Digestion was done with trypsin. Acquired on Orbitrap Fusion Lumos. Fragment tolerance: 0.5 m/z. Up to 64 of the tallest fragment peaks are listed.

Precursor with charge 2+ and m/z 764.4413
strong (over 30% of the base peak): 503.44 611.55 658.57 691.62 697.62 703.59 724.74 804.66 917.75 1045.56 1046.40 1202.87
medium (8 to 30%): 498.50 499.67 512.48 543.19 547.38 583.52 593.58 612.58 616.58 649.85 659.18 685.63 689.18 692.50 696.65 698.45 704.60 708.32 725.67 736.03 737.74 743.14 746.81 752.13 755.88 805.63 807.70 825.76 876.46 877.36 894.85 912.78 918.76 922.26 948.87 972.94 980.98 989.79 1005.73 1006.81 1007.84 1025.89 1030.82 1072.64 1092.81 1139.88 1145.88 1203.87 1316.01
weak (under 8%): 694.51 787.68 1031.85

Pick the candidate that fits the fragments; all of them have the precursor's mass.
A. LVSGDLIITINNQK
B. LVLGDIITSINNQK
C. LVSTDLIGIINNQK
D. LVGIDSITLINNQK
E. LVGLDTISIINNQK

Which one? B, LVLGDIITSINNQK.

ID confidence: high
Identified fragments: b5 = 498.50, y4 = 503.44, a6 = 583.52, b6-18 = 593.58, b6 = 611.55, b6 isotope = 612.58, y5 = 616.58, y12^2+ = 658.57, y6 = 703.59, y6 isotope = 704.60, y13^2+ = 708.32, b7 = 724.74, b7 isotope = 725.67, parent-18^2+ = 755.88, y7-17 = 787.68, y7 = 804.66, y7 isotope = 805.63, b8-18 = 807.70, b8 = 825.76, b9 = 912.78, y8 = 917.75, y8 isotope = 918.76, b10-18 = 1007.84, b10 = 1025.89, y9 = 1030.82, y9 isotope = 1031.85, b11 = 1139.88, y10 = 1145.88, y11 = 1202.87, y11 isotope = 1203.87, y12 = 1316.01